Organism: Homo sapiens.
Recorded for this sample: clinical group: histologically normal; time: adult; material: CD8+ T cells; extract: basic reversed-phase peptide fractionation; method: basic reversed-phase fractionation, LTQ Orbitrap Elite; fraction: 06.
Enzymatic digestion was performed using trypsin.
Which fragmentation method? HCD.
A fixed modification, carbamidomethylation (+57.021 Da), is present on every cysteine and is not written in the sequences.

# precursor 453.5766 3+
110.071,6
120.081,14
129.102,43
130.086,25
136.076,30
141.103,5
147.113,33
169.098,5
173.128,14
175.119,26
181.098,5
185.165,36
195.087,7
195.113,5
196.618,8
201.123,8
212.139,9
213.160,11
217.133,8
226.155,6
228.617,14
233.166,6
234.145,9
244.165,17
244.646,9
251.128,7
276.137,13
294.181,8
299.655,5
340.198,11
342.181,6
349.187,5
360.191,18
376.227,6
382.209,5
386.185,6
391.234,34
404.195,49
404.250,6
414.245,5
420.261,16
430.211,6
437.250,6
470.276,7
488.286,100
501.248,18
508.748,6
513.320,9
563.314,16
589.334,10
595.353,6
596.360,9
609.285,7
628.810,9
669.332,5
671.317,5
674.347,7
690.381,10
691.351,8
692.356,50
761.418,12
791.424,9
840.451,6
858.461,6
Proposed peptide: M(ox)KQPPATTPPFK 99%
Mods: oxidation on M1
Error: +1.1 ppm
Bonds covered: 10 of 11
From protein: E3 ubiquitin-protein ligase RNF213 (RNF213, Q63HN8)
Neutral mass: 1357.708 Da
What each peak is: 488.286 [y_4], 404.195 [b_3], 129.102 [y_1-18], 391.234 [y_3], 147.113 [y_1], 130.086 [y_1-17], 501.248 [b_4], 120.081 [immonium F], 276.137 [b_2], 761.418 [y_7], 340.198 [b_3-64], 690.381 [y_6], 589.334 [y_5], 212.139 [b_2-64], 244.646 [y_4^2+], 294.181 [y_2], 470.276 [y_4-18], 251.128 [b_4^2+], 386.185 [b_3-18], 437.250 [b_4-64], 342.181 [internal PPF], 669.332 [b_6], 299.655 [b_5^2+], 169.098 [internal PA], 141.103 [internal PA-28], 195.113 [internal PP]